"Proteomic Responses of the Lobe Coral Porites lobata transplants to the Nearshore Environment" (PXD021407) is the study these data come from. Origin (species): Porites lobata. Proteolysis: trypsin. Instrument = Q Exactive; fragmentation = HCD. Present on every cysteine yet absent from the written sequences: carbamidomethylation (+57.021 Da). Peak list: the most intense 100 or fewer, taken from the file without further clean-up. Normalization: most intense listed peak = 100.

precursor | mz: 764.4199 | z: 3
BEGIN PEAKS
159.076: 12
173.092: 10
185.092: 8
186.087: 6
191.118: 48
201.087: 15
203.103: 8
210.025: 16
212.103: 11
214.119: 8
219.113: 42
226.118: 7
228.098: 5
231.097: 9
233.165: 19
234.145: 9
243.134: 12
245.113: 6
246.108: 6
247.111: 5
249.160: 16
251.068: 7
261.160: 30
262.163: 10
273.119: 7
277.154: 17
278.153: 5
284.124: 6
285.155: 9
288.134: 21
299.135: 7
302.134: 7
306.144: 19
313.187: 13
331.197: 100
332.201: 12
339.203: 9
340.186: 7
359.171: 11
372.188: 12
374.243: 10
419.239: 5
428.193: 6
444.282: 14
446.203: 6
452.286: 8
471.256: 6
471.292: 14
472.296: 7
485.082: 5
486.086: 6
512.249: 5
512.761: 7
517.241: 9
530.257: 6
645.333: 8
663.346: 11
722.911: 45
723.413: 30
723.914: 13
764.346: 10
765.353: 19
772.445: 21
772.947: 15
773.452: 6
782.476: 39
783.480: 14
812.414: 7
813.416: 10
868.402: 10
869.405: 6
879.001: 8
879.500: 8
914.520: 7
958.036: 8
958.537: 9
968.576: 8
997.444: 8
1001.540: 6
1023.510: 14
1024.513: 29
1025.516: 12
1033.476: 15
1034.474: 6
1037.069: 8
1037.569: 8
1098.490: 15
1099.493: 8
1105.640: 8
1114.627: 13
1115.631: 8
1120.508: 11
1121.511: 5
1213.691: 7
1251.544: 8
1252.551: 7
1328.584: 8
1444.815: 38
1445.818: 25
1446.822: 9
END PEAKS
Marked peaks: y2 234.145, y3 331.197, y4 444.282, y8 782.476, y10 968.576, y11 1105.640, y14 1444.815, y14²⁺ 722.911, y15²⁺ 772.445, y17²⁺ 879.001, y18²⁺ 914.520, y19²⁺ 958.036, y21²⁺ 1037.069, b2 219.113, b3 306.144, y3-H2O 313.187, b3-H2O 288.134, b4-H2O 359.171, b5-H2O 446.203, b6-H2O 517.241, a2 191.118, a3 278.153, internal-AS 159.076, internal-PS 185.092, internal-AN 186.087, internal-NV 214.119, internal-PGA 226.118, internal-SAS-H2O 228.098, internal-LE 243.134, internal-SAS 246.108, internal-SAN 273.119, internal-ANV 285.155, internal-PGAI 339.203, internal-PLE 340.186, internal-SANV 372.188, internal-PGAII 452.286, internal-PLEHSV 663.346, y3+i 332.201, y14²⁺+i 723.413, y14²⁺+2i 723.914, y15²⁺+i 772.947, y15²⁺+2i 773.452, y8+i 783.480, y17²⁺+i 879.500, y19²⁺+i 958.537, y21²⁺+i 1037.569, y14+i 1445.818, y14+2i 1446.822
Putative peptide: FASASANVVPLEHSVPGAIIPSK, probability 0.99
Mods: none; Chemical formula: C104H167N27O31; Precursor mass error: +2.5 ppm; Stretches of unproven order: F1-A2, N7-V8, P10-E12, S14-V15, P16-I19, S22-K23